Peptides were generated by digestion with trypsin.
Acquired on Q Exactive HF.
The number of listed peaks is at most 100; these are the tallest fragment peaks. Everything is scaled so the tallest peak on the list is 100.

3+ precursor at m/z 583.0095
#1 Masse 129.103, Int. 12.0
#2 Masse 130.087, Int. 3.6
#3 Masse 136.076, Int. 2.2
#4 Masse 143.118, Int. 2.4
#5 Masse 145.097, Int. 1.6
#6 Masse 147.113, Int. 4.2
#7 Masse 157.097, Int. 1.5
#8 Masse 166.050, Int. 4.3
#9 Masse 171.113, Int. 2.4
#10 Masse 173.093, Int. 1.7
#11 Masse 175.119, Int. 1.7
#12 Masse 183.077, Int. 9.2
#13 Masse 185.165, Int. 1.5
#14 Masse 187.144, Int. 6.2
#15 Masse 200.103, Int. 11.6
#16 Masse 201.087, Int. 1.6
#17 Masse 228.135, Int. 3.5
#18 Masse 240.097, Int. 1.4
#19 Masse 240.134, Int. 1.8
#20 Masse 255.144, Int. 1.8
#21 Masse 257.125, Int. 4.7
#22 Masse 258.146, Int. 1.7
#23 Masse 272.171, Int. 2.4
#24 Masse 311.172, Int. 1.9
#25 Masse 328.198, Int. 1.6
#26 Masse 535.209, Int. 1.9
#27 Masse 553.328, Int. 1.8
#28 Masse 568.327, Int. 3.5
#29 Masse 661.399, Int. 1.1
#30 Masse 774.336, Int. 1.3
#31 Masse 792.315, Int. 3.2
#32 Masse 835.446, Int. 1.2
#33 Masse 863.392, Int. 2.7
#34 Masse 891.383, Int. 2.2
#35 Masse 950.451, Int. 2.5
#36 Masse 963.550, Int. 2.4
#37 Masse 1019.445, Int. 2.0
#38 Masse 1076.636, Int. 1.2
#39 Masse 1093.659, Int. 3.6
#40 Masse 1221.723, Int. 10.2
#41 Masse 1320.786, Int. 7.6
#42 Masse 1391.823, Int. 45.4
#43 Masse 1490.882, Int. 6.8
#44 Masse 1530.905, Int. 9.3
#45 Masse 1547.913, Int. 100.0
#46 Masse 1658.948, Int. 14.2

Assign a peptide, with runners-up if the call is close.
AQGVAVQLKRQPAQPR (confident, 99%)

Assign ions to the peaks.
{"175.119": "y1", "272.171": "y2", "568.327": "y5", "1093.659": "y9", "1221.723": "y10", "1320.786": "y11", "1391.823": "y12", "1490.882": "y13", "1547.913": "y14", "200.103": "b2", "257.125": "b3", "255.144": "y2-NH3", "835.446": "y7-NH3", "963.550": "y8-NH3", "1076.636": "y9-NH3", "1530.905": "y14-NH3", "1658.948": "y15-NH3", "183.077": "b2-NH3", "240.097": "b3-NH3", "129.103": "int. GV-CO", "143.118": "int. VA-CO", "157.097": "int. GV", "171.113": "int. VA", "228.135": "int. VQ"}

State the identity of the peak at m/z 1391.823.
Ion y12 is the peak at m/z 1391.823: the last 12 residues (AVQLKRQPAQPR), charge 1+.